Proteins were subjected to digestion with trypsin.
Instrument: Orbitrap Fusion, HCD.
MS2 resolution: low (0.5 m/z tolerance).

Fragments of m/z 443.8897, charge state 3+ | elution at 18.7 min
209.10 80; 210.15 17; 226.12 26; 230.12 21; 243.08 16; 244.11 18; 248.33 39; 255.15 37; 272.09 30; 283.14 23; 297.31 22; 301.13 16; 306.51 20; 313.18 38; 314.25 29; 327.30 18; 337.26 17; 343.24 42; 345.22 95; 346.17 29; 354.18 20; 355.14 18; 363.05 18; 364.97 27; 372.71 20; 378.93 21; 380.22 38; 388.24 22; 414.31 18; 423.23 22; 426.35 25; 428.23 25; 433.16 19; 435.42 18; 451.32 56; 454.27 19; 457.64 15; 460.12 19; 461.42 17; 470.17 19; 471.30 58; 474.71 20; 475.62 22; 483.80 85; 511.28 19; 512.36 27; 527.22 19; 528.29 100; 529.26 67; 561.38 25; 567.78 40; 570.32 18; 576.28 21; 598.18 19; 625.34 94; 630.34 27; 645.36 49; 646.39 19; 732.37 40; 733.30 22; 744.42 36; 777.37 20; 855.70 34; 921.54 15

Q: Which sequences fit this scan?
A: AHGGGAFSGKDPTK
Confidence: very high, 99%

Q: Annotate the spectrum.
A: b2 (209.10), b6++ (226.12), y2-H2O (230.12), y2 (248.33), b8++ (343.24), y3 (345.22), b5 (380.22), a6 (423.23), b6-H2O (433.16), b6 (451.32), y4 (460.12), y12++ (561.38), b7 (598.18), y6 (645.36), y6 isotope (646.39), y7 (732.37), y7 isotope (733.30)